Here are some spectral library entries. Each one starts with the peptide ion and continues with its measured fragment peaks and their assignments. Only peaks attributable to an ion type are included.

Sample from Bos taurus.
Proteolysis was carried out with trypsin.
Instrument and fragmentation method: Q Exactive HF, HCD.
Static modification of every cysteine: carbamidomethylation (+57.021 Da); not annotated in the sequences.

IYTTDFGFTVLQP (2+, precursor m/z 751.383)
116.071 100 y1
120.081 30 imm F
136.076 22 imm Y
173.128 13 int. TV-CO
183.113 9 int. TV-H2O
185.164 11 int. VL-CO
201.123 19 int. TV
213.159 11 int. VL
226.118 54 y2-H2O
227.102 69 y2-NH3
242.150 42 int. LQ
244.131 10 y2
249.160 51 a2
277.155 32 b2
318.129 8 int. TTD
378.203 12 b3
594.280 9 b5
741.354 8 b6
780.367 9 b7-H2O
798.370 9 b7
927.433 9 b8-H2O
945.443 9 b8
1028.467 32 b9-H2O
1046.494 9 b9
1127.541 13 b10-H2O
Chance of being right: 99%

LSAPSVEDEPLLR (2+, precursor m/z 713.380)
173.128 100 a2
175.119 49 y1
183.112 34 b2-H2O
201.123 64 b2
254.150 37 b3-H2O
427.226 18 y7-H2O^2
498.336 13 y4
577.802 37 y10^2
742.400 26 y6
853.450 38 y7-H2O
871.443 35 y7
970.512 28 y8
1025.496 17 b10
1057.557 36 y9
1154.604 39 y10
Chance of being right: 99%

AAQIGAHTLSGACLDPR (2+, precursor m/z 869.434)
110.072 3 imm H
115.087 1 a2
143.082 1 b2
175.119 7 y1
200.104 1 int. AQ
254.162 1 y2-H2O
255.143 3 y2-NH3
271.141 9 b3
272.172 100 y2
384.219 1 b4
424.215 2 b5-NH3
512.277 2 b6
613.794 1 y11^2
621.346 3 a7
649.338 5 b7
667.350 3 b14-H2O^2
677.824 1 y13^2
750.390 5 b8
788.361 2 y7
789.385 1 y15-H2O^2
845.449 1 b9-H2O
860.436 3 parent-H2O^2
860.926 3 parent-NH3^2
863.465 3 b9
875.402 4 y8
988.491 5 y9
1089.535 7 y10
1226.589 4 y11
1227.595 5 y11 isotope
1354.658 7 y13
1448.695 4 b15-H2O
1449.669 3 b15-NH3
1466.703 19 b15
Chance of being right: 99%